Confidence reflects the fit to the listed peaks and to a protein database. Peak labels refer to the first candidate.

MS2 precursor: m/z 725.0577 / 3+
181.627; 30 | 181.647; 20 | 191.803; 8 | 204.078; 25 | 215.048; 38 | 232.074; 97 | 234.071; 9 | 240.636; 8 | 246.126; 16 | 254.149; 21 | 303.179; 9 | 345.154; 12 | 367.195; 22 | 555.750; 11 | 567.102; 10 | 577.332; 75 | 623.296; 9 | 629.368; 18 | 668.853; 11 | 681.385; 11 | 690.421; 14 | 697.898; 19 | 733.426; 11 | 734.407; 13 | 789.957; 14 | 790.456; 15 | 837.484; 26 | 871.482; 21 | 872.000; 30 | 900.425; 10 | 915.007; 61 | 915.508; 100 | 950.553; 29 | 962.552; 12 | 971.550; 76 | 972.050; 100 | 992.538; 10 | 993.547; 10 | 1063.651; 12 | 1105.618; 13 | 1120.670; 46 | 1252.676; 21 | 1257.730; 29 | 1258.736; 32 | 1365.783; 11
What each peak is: 367.20 = y3 +GYK; 577.33 = y5 +PL; 690.42 = y6 +L; 837.48 = y7 +F; 1063.65 = y9 +II; 1120.67 = y10 +G; 1257.73 = y11 +H; 629.37 = y11²⁺; 697.90 = y12²⁺ +H; 733.43 = y13²⁺ +A; 789.96 = y14²⁺ +L; 871.48 = y15²⁺ +Y; 915.01 = y16²⁺ +S; 971.55 = y17²⁺ +L; 232.07 = b2 +AC[Carbamidomethyl]; 345.15 = b3 +L; 962.55 = y17-H2O²⁺; 204.08 = a2; 790.46 = y14²⁺ M+1; 915.51 = y16²⁺ M+1; 972.05 = y17²⁺ M+1; 1258.74 = y11 M+1
Peptide matches:
#1 AC[Carbamidomethyl]LSYLAHHGIIFLPLGYK (confidence 99%)
Calculated monoisotopic mass: 2172.1554 Da
Precursor error: -1.9 ppm
Bonds covered: 13 of 18
Source protein: Flavoprotein-like protein YCP4 (YCP4, P25349)
Position in protein: 128-146
Taxon: Saccharomyces cerevisiae
Neutral mass: 2172.151 Da
Stretches of unproven order: A1-C2, P15-L16, G17-K19

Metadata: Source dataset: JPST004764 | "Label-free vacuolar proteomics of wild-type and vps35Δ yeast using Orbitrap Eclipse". Organism of origin: Saccharomyces cerevisiae. Sample conditions: strain: BY4741; material: isolated vacuoles; genotype: vps35 deletion; time: stationary phase. Digestion: trypsin. Instrument and fragmentation method: Orbitrap Eclipse, HCD.